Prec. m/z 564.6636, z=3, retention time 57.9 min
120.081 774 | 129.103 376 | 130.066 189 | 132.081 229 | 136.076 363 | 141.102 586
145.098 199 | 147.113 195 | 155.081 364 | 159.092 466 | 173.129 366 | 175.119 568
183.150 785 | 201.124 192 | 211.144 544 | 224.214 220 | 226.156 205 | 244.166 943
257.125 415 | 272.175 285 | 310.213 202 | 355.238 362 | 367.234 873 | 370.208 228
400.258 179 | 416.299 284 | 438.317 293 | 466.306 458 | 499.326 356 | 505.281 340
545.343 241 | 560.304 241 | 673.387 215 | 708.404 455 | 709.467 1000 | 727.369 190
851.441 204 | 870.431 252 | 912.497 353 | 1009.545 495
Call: AANLLSENGLPIVGVPK, probability 99%
Modified residues: none
Monoisotopic mass: 1690.9618 Da
Matched intensity: 39%
Cleavages seen: 8 of 16
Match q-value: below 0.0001
Neutral mass: 1690.969 Da
Labelled peaks:
* 129.103 = y1-H2O
* 147.113 = y1
* 226.156 = y2-H2O
* 244.166 = y2
* 257.125 = b3
* 310.213 = internal PIV
* 355.238 = y7++
* 367.234 = internal PIVG
* 370.208 = b4
* 400.258 = y4
* 466.306 = internal PIVGV
* 499.326 = y5
* 709.467 = y7
* 870.431 = b9

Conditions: The sample comes from Streptomyces peucetius subsp. caesius. The digest was prepared with trypsin. How were the spectra acquired? On Q Exactive HF, using HCD.